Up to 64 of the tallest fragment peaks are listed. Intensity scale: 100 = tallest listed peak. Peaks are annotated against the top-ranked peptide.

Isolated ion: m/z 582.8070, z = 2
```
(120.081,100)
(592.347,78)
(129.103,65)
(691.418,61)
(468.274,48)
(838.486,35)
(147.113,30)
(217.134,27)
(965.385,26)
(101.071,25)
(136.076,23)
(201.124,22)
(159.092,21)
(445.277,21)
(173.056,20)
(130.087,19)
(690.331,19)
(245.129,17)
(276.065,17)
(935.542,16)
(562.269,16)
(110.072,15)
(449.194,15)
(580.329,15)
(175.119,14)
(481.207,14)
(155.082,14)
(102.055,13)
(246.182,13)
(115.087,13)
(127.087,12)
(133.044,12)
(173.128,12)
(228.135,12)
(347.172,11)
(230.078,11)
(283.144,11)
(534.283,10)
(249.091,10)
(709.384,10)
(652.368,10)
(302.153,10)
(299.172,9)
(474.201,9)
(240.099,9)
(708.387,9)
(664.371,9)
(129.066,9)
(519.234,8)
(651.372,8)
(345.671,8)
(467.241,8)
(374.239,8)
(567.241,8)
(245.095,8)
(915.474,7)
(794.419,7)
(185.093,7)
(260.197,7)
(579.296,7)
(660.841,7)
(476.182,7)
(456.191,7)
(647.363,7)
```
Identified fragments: immonium F (120.081), y5 (592.347), y1-H2O (129.103), y6 (691.418), y8^2 (468.274), y7 (838.486), y1 (147.113), internal PF-CO (217.134), immonium Q (101.071), y4 (445.277), b2 (173.056), y1-NH3 (130.087), internal PF (245.129), y8 (935.542), internal GP (155.082), y2 (246.182), internal GP-CO (127.087), internal QV (228.135), internal FAQ (347.172), b3 (230.078), internal GPF (302.153), internal AQV (299.172), b5 (474.201), y3 (374.239), b5-H2O (456.191)
Call: DGGPFVFAQVK - near certain, 99%
Modifications: none | Precursor mass error: +1.7 ppm | Matched intensity: 60% | Residues the ladder does not order: D1-G2
Apparently also in the isolation window: RFYLAGNQEQEFLK (3+), giving y2 (260.197), b3 (467.241), b4 (580.329), y5 (664.371), b6 (708.387)

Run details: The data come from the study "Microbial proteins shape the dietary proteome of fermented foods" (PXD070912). Peptides were produced with trypsin as the protease. Mass spectrometer: Orbitrap Exploris 480. Fragmentation method: HCD.